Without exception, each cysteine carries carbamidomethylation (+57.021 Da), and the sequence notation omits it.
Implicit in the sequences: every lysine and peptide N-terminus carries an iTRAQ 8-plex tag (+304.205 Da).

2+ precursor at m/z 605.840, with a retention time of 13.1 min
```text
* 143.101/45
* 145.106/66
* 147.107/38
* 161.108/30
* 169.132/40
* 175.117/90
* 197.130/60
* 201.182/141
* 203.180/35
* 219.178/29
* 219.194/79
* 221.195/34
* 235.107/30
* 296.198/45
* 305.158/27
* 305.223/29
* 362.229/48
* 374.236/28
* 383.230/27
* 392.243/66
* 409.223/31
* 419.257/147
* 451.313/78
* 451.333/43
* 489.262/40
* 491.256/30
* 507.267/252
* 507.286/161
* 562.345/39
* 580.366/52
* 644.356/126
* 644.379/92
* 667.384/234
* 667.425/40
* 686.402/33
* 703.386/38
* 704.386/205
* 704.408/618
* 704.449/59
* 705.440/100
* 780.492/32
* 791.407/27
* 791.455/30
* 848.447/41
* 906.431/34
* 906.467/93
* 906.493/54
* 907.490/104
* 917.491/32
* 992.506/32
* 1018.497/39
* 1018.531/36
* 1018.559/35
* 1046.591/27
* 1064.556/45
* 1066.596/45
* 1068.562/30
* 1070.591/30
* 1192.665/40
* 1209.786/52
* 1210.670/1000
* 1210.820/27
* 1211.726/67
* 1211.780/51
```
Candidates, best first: {"SDPVVSFR": 0.98}
PTMs: only the fixed ones
Formula: C47[13C]7H87N14[15N]O16
Matched intensity: 42%
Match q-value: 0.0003
Precursor neutral mass: 1209.665 Da
Order taken from the database: P3-V4, S6-F7
Fragment ions: 1210.670 -> prec+; 704.408 -> y6+; 507.267 -> b2+; 175.117 -> y1+; 392.243 -> b1+; 489.262 -> b2-H2O+; 703.386 -> b4+; 1018.559 -> b7-H2O+; 686.402 -> y6-H2O+; 409.223 -> y3+; 491.256 -> y4-NH3+; 305.158 -> y2-NH3+

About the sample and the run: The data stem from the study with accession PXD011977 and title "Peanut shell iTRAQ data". The sample material stems from Arachis hypogaea. Recorded for this sample: run type: fraction series; material: shell; extract: high-pH reversed-phase peptide fraction; itraq channels: mixed treatment conditions. The proteins underwent trypsin digestion. Instrument of acquisition: TripleTOF 5600.